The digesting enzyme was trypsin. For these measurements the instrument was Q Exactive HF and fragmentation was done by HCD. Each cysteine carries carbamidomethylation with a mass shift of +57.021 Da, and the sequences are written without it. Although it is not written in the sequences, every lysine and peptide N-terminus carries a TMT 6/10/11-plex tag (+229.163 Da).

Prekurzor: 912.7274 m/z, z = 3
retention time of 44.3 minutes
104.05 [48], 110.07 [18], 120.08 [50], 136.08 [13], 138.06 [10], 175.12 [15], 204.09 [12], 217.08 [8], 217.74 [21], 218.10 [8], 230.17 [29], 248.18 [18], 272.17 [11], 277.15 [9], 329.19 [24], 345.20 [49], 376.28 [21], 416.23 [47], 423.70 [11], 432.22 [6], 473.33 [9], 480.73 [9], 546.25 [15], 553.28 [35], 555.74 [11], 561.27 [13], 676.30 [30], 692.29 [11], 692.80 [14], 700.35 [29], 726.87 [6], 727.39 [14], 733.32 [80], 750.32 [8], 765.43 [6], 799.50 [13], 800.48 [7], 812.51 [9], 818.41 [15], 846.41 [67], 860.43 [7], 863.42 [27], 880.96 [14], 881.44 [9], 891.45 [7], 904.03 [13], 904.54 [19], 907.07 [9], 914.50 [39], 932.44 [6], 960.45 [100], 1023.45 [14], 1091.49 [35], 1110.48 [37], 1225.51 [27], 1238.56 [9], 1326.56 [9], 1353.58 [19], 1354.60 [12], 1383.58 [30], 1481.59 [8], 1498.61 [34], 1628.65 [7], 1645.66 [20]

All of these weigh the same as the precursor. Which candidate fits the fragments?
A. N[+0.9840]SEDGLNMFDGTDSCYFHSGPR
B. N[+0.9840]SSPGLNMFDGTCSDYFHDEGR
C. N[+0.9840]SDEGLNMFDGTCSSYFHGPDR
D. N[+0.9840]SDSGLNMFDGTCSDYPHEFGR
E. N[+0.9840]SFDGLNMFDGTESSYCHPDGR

Answer: A
Number of matched b and y ions: 27 for A, 2 for B, 15 for C, 3 for D and 2 for E.

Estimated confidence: very strong, 99%
Ions assigned: 960.45 = b(7); 733.32 = b(5); 846.41 = b(6); 120.08 = F immonium; 345.20 = b(1); 104.05 = M immonium; 416.23 = y(4); 1110.48 = y(9); 553.28 = y(5); 1091.49 = b(8); 1498.61 = y(13); 676.30 = b(4); 1383.58 = y(12); 230.17 = cleaved tag; 700.35 = y(6); 863.42 = y(7); 1225.51 = y(10); 329.19 = y(3); 1645.66 = y(14); 1353.58 = b(10); 110.07 = H immonium; 818.41 = a(6); 175.12 = y(1); 1023.45 = y(8); 692.80 = y(12)^2 iso1; 136.08 = Y immonium; 561.27 = b(3); 555.74 = y(9)^2; 692.29 = y(12)^2; 272.17 = y(2); 1238.56 = b(9); 1326.56 = y(11); 277.15 = y(5)^2; 217.08 = SE internal; 1628.65 = y(14)-NH3; 432.22 = y(7)^2